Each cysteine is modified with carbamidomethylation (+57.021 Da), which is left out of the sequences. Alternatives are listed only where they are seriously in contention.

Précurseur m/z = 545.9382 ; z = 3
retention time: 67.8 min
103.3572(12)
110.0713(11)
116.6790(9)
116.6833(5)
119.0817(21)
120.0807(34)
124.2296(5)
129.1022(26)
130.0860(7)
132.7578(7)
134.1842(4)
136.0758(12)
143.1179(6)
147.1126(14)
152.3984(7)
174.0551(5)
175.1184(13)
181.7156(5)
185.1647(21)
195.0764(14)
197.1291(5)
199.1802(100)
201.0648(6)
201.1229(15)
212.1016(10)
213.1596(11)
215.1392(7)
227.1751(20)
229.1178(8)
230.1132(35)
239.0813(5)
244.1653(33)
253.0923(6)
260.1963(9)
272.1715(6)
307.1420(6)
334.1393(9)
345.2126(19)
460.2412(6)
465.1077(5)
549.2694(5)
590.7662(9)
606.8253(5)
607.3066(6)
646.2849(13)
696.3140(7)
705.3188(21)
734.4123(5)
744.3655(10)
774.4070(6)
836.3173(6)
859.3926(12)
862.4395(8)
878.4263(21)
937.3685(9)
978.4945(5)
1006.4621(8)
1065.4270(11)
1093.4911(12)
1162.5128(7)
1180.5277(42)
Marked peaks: 110.0713 -> imm H, 120.0807 -> imm F, 129.1022 -> y_1-18, 130.0860 -> y_1-17, 147.1126 -> y_1, 197.1291 -> IT-18 internal, 199.1802 -> a_2, 212.1016 -> TQ-18 internal, 215.1392 -> IT internal, 227.1751 -> b_2, 230.1132 -> TQ internal, 244.1653 -> y_2, 253.0923 -> DH internal, 345.2126 -> y_3, 460.2412 -> y_4, 590.7662 -> y_10^2, 607.3066 -> y_5, 646.2849 -> y_11-17^2, 696.3140 -> y_12-18^2, 705.3188 -> y_12^2, 744.3655 -> y_6, 859.3926 -> y_7, 1006.4621 -> y_8, 1093.4911 -> y_9, 1162.5128 -> y_10-18, 1180.5277 -> y_10
Sequence: LITQSSFDHFDTPK (99%)
Modifications: none; Calculated mass: 1634.7940 Da; Mass error: -0.8 ppm; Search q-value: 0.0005; Protein: Protocadherin Fat 4 (FAT4, A0A2B4T2G2); Protein positions: 844-857; Taxon: Stylophora pistillata; Residues whose order the peaks leave open: T3-Q4

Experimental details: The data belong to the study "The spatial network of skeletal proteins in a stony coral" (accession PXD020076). The sample originates from Stylophora pistillata. Proteins were proteolysed with trypsin. Measurements were performed with Q Exactive HF as the instrument.